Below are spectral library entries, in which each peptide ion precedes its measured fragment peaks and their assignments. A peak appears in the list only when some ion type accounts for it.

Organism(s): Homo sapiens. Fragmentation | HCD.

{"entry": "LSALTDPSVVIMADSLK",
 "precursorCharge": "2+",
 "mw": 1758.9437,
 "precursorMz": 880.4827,
 "peaks": [[129.102, 5, "y1-18"], [147.113, 2, "y1"], [157.134, 8, "internal-AL-28"], [159.077, 2, "internal-SA"], [173.129, 3, "a2"], [183.113, 27, "b2-18"], [185.129, 5, "internal-AL"], [187.144, 2, "internal-LT-28"], [197.129, 3, "internal-LT-18"], [201.124, 8, "b2"], [215.140, 3, "internal-LT"], [254.150, 64, "b3-18"], [266.149, 2, "internal-PSV-18"], [272.161, 31, "b3"], [284.161, 4, "internal-PSV"], [286.177, 2, "internal-ALT"], [312.155, 3, "internal-LTD-18"], [330.169, 3, "internal-LTD"], [347.229, 3, "y3"], [357.251, 14, "a4"], [373.208, 8, "internal-SALT"], [383.230, 4, "internal-PSVV"], [385.247, 5, "b4"], [401.204, 3, "internal-ALTD"], [462.256, 2, "y4"], [496.313, 3, "internal-PSVVI"], [533.296, 7, "y5"], [580.323, 4, "y11(2+)"], [583.310, 8, "b6-18"], [601.324, 6, "b6"], [664.329, 14, "y6"], [777.416, 20, "y7"], [876.491, 26, "y8"], [1062.588, 8, "y10"], [1159.640, 100, "y11"], [1274.665, 34, "y12"], [1357.694, 3, "y13-18"], [1375.718, 36, "y13"], [1488.789, 4, "y14"]]}
Probability: 0.99